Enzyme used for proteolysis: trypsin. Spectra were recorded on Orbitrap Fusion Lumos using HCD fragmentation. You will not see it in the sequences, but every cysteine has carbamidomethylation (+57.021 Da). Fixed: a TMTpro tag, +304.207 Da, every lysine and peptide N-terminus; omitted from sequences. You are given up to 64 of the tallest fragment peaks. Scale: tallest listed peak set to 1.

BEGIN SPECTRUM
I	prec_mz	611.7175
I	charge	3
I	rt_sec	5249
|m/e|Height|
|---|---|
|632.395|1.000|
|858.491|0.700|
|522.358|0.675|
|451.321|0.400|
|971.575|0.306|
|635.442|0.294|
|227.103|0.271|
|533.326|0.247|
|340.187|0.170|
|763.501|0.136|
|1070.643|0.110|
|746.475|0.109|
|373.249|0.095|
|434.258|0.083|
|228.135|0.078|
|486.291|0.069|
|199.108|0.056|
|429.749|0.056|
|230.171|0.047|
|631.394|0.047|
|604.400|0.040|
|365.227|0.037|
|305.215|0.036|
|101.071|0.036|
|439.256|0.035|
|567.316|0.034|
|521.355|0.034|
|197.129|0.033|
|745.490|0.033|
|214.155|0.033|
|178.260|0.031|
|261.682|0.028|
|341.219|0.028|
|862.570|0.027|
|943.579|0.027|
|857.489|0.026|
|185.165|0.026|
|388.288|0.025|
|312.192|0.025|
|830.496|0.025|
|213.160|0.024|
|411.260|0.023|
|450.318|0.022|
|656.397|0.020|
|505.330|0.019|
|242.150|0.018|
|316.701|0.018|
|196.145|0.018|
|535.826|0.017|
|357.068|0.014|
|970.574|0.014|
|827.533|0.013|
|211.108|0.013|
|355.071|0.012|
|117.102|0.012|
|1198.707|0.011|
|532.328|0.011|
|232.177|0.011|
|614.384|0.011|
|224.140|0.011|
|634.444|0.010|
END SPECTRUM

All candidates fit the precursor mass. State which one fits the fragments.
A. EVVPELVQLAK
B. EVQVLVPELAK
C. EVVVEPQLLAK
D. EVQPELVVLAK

Final answer: A, EVVPELVQLAK. b and y ions that find a matching peak: 13 for A, 7 for B, 8 for C and 7 for D.

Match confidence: 99%
Assigned peaks: 451.321: y1, 522.358: y2, 261.682: y2²⁺, 635.442: y3, 763.501: y4, 862.570: y5, 434.258: b1, 533.326: b2, 632.395: b3, 858.491: b5, 971.575: b6, 1070.643: b7, 1198.707: b8, 745.490: y4-H2O, 746.475: y4-NH3, 614.384: b3-H2O, 505.330: a2, 604.400: a3, 830.496: a5, 943.579: a6, 185.165: internal LV-CO, 197.129: internal VP, 199.108: internal PE-CO, 213.160: internal LV, 214.155: internal QL-CO, 227.103: internal PE, 228.135: internal VQ, 242.150: internal QL, 340.187: internal PEL, 341.219: internal LVQ, 439.256: internal VPEL, 567.316: internal PELVQ, 101.071: imm. Q, 305.215: whole tag